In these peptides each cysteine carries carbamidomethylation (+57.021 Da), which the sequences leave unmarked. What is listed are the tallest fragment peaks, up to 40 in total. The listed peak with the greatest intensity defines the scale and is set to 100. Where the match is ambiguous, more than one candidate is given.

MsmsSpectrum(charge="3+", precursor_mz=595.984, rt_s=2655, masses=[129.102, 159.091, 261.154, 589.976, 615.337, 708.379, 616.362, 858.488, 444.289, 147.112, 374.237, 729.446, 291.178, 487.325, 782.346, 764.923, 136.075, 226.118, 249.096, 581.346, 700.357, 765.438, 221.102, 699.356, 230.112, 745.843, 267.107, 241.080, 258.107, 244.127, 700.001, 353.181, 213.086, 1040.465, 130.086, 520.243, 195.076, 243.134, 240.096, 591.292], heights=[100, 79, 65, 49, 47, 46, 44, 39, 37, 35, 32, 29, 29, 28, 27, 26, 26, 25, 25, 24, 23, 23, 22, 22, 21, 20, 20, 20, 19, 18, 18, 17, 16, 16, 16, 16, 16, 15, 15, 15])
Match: QELWNEKEIEILNK [firm]
Monoisotopic mass: 1784.9309 Da; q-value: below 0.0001; Protein: Obg-like ATPase 1 (ola-1, P91917); Observed mass: 1784.930 Da
Peak assignments: y1 147.112, y2 261.154, y3 374.237, y4 487.325, y5 616.362, y6 729.446, y7 858.488, y10^2 615.337, y11^2 708.379, y12^2 764.923, b2 258.107, y1-18 129.102, y1-17 130.086, y2-17 244.127, b2-18 240.096, b2-17 241.080, b3-18 353.181, b6-18 782.346, b8-17 1040.465, b8-18^2 520.243, a2 230.112, precursor-18^3 589.976, internal-EL 243.134, Imm-W 159.091

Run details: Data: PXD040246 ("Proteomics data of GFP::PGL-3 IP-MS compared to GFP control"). The sample derives from Caenorhabditis elegans. Recorded for this sample: material: embryos; treatment: heat stress (26 °C); extract: GFP-Trap immunoprecipitation. Digestion of the proteins employed trypsin. Instrument = Orbitrap Exploris 480; fragmentation = HCD.